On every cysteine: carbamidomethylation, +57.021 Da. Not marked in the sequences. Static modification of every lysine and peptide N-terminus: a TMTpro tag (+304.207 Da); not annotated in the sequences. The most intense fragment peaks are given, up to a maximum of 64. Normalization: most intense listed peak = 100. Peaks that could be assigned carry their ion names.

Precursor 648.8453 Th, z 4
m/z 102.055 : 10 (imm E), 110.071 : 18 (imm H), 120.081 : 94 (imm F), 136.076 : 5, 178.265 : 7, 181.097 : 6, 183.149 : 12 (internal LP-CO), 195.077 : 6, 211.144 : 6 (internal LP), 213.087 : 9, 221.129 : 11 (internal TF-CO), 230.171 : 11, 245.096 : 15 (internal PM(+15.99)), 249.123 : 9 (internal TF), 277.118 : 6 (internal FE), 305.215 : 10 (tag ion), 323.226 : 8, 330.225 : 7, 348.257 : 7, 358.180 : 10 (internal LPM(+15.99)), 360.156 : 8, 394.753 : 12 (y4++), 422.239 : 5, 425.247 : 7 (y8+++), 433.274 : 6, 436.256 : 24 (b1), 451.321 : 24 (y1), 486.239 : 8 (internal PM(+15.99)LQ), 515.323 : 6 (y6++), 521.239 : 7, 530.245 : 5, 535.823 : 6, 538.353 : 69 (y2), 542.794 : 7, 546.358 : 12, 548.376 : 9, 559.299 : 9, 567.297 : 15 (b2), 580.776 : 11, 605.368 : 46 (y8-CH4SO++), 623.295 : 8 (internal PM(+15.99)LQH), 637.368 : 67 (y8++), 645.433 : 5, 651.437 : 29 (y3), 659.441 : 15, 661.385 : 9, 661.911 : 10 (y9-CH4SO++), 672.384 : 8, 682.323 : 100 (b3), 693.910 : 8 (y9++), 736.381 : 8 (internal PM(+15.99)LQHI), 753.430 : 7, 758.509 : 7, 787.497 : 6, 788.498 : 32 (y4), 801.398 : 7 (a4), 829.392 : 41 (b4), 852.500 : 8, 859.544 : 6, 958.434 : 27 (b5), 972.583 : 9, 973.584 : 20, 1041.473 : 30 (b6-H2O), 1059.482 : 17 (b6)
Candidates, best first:
1. MMDFETFLPM(+15.99)LQHISK, confident, 99%
Elemental formula: C105[13C]14H188N22[15N]4O31S3; Mass error: +2.8 ppm; Share of listed intensity explained: 76%; Bonds covered: 13 of 15; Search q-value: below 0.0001; Species: Mus musculus; Order not fixed by the main ion series: P9-M10, L11-Q12

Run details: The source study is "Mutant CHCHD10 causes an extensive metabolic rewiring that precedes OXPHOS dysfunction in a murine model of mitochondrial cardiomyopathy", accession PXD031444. The sample was prepared from Mus musculus. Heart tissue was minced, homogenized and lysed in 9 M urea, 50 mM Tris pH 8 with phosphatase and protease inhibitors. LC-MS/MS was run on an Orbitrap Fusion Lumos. Peptides were produced with trypsin as the protease. How were the spectra acquired? On Orbitrap Fusion Lumos, using HCD.